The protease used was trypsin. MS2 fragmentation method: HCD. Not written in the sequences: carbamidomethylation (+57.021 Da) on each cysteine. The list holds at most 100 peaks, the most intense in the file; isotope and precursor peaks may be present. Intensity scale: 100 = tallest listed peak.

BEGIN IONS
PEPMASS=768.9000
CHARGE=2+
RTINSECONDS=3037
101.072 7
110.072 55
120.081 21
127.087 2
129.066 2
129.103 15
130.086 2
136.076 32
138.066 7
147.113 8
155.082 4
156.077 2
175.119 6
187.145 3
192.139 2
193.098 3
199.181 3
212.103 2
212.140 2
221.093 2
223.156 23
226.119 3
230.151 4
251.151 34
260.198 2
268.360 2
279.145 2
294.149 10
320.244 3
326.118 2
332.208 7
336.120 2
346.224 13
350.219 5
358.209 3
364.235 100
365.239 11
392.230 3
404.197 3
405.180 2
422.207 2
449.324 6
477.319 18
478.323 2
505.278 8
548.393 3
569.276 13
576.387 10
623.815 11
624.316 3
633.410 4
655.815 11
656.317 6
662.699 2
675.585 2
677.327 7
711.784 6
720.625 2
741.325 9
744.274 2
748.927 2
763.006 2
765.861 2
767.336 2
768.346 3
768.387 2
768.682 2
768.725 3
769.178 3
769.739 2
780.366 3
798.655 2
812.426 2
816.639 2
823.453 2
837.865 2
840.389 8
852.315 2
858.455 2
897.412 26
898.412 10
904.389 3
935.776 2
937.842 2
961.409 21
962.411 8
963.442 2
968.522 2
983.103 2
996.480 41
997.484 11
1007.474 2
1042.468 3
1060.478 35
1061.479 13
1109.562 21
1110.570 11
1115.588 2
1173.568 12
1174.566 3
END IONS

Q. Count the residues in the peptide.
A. Residues: 13.

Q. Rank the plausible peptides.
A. LLHIVGYGDFQM(ox)K
Probability correct: 99%
Competing matches: none in contention

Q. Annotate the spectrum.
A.
364.235	b3
110.072	H immonium
996.480	y9-CH4SO
1060.478	y9
251.151	LH internal
136.076	Y immonium
897.412	y8-CH4SO
223.156	LH-CO internal
961.409	y8
120.081	F immonium
1109.562	y10-CH4SO
477.319	b4
129.103	y1-H2O
346.224	b3-H2O
1061.479	y9 iso1
569.276	y4
1173.568	y10
1110.570	y10-CH4SO iso1
365.239	b3 iso1
997.484	y9-CH4SO iso1
655.815	y11²⁺
623.815	y11-CH4SO²⁺
294.149	y2
576.387	b5
898.412	y8-CH4SO iso1
741.325	y6
147.113	y1
840.389	y7-CH4SO
505.278	y4-CH4SO
962.411	y8 iso1
677.327	y6-CH4SO
101.072	Q immonium
656.317	y11²⁺ iso1
449.324	a4
350.219	HIV internal
230.151	y2-CH4SO
633.410	b6
624.316	y11-CH4SO²⁺ iso1
199.181	a2
1174.566	y10 iso1
404.197	y3-H2O
1042.468	y9-H2O
904.389	y7
358.209	y3-CH4SO
548.393	a5
193.098	GY-CO internal
130.086	y1-NH3
1115.588	b10
336.120	YGD internal
478.323	b4 iso1
968.522	b9
221.093	GY internal
422.207	y3
405.180	y3-NH3

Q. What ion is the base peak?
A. Ion b3 is the peak at m/z 364.235: the first 3 residues (LLH), charge 1+.

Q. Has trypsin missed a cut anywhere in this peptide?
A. No missed sites.

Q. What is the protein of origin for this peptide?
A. Pre-rRNA-processing protein TSR1 homolog (TSR1, Q2NL82), residues 288 to 300.

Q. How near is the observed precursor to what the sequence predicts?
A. Taking 768.8976 as the calculated m/z, the error equals +3.1 ppm.